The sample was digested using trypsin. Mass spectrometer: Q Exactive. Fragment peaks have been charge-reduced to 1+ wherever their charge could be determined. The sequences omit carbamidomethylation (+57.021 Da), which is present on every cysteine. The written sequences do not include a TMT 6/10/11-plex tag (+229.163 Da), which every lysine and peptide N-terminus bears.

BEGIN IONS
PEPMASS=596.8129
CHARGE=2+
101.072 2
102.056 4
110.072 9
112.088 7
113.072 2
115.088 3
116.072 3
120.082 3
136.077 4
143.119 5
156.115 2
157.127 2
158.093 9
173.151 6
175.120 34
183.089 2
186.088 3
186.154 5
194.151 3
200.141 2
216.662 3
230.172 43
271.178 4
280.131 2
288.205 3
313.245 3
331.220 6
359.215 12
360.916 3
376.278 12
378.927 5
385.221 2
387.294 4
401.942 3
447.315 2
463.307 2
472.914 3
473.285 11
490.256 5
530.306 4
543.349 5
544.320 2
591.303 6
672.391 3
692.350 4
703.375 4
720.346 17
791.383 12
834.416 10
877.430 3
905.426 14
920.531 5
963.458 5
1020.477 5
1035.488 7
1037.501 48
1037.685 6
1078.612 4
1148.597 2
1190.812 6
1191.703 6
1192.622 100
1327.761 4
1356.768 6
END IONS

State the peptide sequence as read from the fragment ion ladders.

The precursor is at m/z 596.8129, its charge is 2+, and its neutral mass is 1191.611 Da.

y ladder as read from the C-terminus, with water plus a proton (19.018) as the base:
y1 175.120: +156.102 = R
y2 288.205: +113.085 = L/I
y4 473.285: +185.080 = possibly A + N, or G + Q (order not shown)
y6 703.375: +230.090 = possibly E + T, or M + V (order not shown)
y7 834.416: +131.041 = M
Taking the last y ion from MH+ leaves 358.20 = E with the terminal +229.16

Starting from a proton (1.007), the b series reads from the N-terminus:
b1 359.215: +358.208 = E with the terminal +229.16
b2 490.256: +131.041 = M
b3 591.303: +101.047 = T
b4 720.346: +129.043 = E
b5 791.383: +71.037 = A
b6 905.426: +114.043 = N
Remaining mass between the last b ion and MH+ - H2O: 269.18 = possibly L/I + R (order not shown)

Calculated mass 1191.612 Da; matched peptide EMTEANLR. These steps cannot tell L from I.

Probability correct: 99%
Fragment assignments:
* 1192.622 = precursor
* 230.172 = intact tag
* 175.120 = y1
* 720.346 = b4
* 905.426 = b6
* 791.383 = b5
* 359.215 = b1
* 473.285 = y4
* 834.416 = y7
* 158.093 = y1-NH3
* 112.088 = imm R-NH3
* 591.303 = b3
* 331.220 = a1
* 490.256 = b2
* 271.178 = y2-NH3
* 703.375 = y6
* 102.056 = imm E
* 692.350 = a4
* 288.205 = y2
* 877.430 = a6
* 385.221 = y3-NH3